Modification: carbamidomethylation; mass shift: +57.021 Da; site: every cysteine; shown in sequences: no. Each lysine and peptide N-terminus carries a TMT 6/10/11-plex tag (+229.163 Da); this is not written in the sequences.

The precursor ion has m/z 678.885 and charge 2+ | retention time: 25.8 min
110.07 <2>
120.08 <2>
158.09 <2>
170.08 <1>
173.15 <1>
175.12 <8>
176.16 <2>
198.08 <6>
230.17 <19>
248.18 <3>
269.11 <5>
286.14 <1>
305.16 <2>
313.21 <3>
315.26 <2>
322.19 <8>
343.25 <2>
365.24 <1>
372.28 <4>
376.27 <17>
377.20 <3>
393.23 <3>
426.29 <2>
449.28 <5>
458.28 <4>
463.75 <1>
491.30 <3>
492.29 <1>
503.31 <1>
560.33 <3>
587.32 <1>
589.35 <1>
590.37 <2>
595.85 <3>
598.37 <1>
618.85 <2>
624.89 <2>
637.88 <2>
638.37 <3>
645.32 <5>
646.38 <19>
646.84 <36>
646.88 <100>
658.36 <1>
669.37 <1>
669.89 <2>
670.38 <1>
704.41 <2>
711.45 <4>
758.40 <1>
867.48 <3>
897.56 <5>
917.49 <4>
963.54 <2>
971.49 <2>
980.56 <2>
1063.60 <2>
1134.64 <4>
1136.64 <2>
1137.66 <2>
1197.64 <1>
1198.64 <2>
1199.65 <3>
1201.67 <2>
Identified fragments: 376.27 is y1 +K, 491.30 is y2 +D, 590.37 is y3 +V, 704.41 is y4 +N, 867.48 is y5 +Y, 980.56 is y6 +I, 377.20 is b1 +M[Oxidation], 963.54 is y6-NH3, 426.29 is b2-CH4SO, 589.35 is b3-CH4SO, 917.49 is b6-CH4SO, 646.88 is prec-CH4SO²⁺, 670.38 is prec-NH3²⁺, 230.17 is cleaved tag
ID: M[Oxidation]IYNVDK (probable, 90%)
Elemental formula: C55[13C]8H103N11[15N]2O17S | Calculated mass: 1355.7525 Da | Cleavages seen: 6 of 6 | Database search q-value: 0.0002 | Order not shown by the fragments: none

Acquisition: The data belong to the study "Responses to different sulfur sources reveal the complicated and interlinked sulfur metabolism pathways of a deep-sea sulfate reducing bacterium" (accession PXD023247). In terms of species, the sample is from Oceanidesulfovibrio marinus. Recorded for this sample: run type: fraction series; strain: CS1; material: cells. The protein sample was treated with trypsin for digestion. Fragmentation was carried out by HCD, with Q Exactive Plus as the instrument.